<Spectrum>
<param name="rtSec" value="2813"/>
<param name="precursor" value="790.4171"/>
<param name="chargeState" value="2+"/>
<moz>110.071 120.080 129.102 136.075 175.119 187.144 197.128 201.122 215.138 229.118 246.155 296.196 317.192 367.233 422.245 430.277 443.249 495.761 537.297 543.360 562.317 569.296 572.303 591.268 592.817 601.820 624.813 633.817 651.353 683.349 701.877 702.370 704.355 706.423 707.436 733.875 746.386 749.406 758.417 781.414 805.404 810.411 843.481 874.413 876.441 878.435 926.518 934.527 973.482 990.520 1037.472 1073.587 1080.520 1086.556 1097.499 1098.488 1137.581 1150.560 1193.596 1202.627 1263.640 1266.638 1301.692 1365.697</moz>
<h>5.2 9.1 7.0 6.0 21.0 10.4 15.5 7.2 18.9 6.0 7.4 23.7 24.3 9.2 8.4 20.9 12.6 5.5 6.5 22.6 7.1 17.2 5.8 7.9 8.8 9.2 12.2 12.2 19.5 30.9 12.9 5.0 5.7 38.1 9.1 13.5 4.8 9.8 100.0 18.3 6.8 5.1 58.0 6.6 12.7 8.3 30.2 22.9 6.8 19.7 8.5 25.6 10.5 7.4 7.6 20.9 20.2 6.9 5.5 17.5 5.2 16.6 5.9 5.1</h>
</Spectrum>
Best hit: LTVEFM(+15.99)HYIIAAR [0.99]
Mods: oxidation on M6
Precursor mass error: -2.0 ppm
Intensity explained: 82%
Protein's organism: Homo sapiens
Precursor neutral mass: 1578.820 Da
Matched peaks: H immonium 110.071, F immonium 120.080, Y immonium 136.075, y1 175.119, a2 187.144, b2-18 197.128, TV internal 201.122, b2 215.138, VE internal 229.118, y2 246.155, b3-18 296.196, y3 317.192, y7^2 422.245, y4 430.277, b4 443.249, y8^2 495.761, y9-64^2 537.297, y5 543.360, y9^2 569.296, b5-18 572.303, y10-64^2 601.820, y10-18^2 624.813, y10^2 633.817, y11-64^2 651.353, y11^2 683.349, y12-64^2 701.877, y6 706.423, y12^2 733.875, precursor-64^2 758.417, precursor-18^2 781.414, b7-64 810.411, y7 843.481, b7 874.413, y8-64 926.518, y8-17 973.482, y8 990.520, b8 1037.472, y9-64 1073.587, b9-64 1086.556, y9 1137.581, b9 1150.560, y10-64 1202.627, b10 1263.640, y10 1266.638, y11-64 1301.692, y11 1365.697

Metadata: The specimen is from Homo sapiens. Protease used: trypsin. Fragmentation | HCD.